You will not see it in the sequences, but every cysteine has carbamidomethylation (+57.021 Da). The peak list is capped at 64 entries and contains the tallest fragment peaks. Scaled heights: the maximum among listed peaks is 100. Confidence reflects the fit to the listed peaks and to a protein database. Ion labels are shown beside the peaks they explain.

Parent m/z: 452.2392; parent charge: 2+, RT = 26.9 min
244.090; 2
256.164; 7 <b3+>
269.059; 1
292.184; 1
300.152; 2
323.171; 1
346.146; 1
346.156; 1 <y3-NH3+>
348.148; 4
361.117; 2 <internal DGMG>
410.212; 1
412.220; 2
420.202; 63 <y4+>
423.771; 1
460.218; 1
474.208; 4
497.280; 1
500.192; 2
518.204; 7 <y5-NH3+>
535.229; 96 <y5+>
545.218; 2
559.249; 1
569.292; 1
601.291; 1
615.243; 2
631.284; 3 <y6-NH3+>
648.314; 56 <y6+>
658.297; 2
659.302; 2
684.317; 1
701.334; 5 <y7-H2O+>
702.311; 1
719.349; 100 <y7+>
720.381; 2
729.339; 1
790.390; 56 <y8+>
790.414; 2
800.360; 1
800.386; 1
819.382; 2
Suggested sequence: LAAIDGMGR - 0.50 / IAAIDGMGR - 0.50

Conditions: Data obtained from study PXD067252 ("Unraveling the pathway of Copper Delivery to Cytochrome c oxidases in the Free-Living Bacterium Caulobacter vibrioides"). This sample is of Caulobacter vibrioides NA1000 origin. Conditions of this sample: strain: NA1000; material: whole cells. The protease here was trypsin. Note that the instrument was timsTOF Pro.